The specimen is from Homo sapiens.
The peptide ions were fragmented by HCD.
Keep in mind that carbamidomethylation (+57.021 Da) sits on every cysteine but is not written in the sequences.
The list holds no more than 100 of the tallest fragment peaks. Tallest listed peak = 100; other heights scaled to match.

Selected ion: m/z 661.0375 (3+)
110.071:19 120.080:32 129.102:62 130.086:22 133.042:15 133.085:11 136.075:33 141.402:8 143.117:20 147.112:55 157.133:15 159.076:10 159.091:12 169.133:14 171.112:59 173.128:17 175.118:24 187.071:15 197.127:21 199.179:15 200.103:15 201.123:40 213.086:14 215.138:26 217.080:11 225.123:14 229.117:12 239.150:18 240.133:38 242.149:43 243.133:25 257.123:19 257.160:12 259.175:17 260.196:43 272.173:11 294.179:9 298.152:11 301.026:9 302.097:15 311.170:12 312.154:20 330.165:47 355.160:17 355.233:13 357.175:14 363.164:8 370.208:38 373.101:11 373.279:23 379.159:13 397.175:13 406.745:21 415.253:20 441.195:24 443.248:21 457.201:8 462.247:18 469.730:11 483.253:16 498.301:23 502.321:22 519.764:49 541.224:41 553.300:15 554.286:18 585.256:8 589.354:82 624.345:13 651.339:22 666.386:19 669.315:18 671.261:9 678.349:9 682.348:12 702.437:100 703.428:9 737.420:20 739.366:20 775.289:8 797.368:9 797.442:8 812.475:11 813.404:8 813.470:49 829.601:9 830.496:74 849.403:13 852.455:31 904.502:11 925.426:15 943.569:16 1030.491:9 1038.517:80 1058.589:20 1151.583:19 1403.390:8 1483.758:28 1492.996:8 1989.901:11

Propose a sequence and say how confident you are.
LGAQKPAADADLQLSEILK
Reliability: 99%

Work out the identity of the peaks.
702.437 (y6), 589.354 (y5), 1038.517 (b11), 830.496 (y7), 129.102 (y1-H2O), 171.112 (b2), 147.112 (y1), 519.764 (b11^2), 813.470 (y7-NH3), 330.165 (internal LSE), 260.196 (y2), 242.149 (b3), 541.224 (internal PAADAD), 201.123 (internal LS), 240.133 (internal PAA), 370.208 (b4), 852.455 (b9), 215.138 (internal EI-CO), 243.133 (internal EI), 373.279 (y3), 498.301 (b5), 502.321 (y4), 130.086 (y1-NH3), 406.745 (y7-H2O^2), 443.248 (internal LSEI), 143.117 (a2), 312.154 (internal LSE-H2O), 257.123 (internal GAQ), 666.386 (b7), 462.247 (b10^2), 173.128 (internal LS-CO), 355.160 (internal PAAD), 200.103 (internal AQ), 187.071 (internal AD), 302.097 (internal DAD), 225.123 (internal EI-H2O), 357.175 (internal DLQ), 355.233 (internal LQL), 229.117 (internal DL), 257.160 (internal QK), 217.080 (internal SE), 159.076 (internal AD-CO), 797.442 (y15-H2O^2)

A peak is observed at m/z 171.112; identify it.
The peak at m/z 171.112 is the ion b2, which here means the first 2 residues (LG), charge 1+.

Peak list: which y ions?
y1, y2, y3, y4, y5, y6 and y7.

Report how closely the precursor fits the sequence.
Since the calculated m/z is 661.0370, the error works out to +0.8 ppm.

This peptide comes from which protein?
Chromodomain-helicase-DNA-binding protein 1-like (CHD1L, Q86WJ1), residues 501 to 519.